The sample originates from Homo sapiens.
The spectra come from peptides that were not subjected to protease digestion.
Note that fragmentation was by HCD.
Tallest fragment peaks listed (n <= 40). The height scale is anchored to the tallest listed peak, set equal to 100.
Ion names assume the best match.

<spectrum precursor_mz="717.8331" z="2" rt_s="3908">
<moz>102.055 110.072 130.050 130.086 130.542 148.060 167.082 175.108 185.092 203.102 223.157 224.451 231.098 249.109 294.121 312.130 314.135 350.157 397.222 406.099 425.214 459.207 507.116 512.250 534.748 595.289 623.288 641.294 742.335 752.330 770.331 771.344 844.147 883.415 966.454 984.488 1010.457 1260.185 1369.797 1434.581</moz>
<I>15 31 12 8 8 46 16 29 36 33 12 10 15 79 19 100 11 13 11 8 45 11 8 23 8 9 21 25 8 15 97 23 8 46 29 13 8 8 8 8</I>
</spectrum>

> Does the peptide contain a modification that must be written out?
Modifications to report: none.

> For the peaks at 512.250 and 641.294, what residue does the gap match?
The difference is 129.044, which corresponds to glutamate (E), residue mass 129.043.

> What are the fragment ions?
148.060 is y1 | 249.109 is y2 | 350.157 is y3 | 1010.457 is y9 | 312.130 is b3 | 425.214 is b4 | 512.250 is b5 | 641.294 is b6 | 770.331 is b7 | 883.415 is b8 | 130.050 is y1-H2O | 231.098 is y2-H2O | 294.121 is b3-H2O | 623.288 is b6-H2O | 752.330 is b7-H2O | 966.454 is b9-H2O | 397.222 is a4 | 742.335 is a7 | 175.108 is internal-TT-CO | 185.092 is internal-TT-H2O | 203.102 is internal-TT | 459.207 is internal-ISEE | 102.055 is imm. E | 110.072 is imm. H

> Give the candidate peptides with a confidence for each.
SSHISEELTTTTE - 99%

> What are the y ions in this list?
y1, y2, y3 and y9.

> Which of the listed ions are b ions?
b3, b4, b5, b6, b7 and b8.

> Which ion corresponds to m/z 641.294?
m/z 641.294 is assigned as b6, that is, the first 6 residues (SSHISE), charge 1+.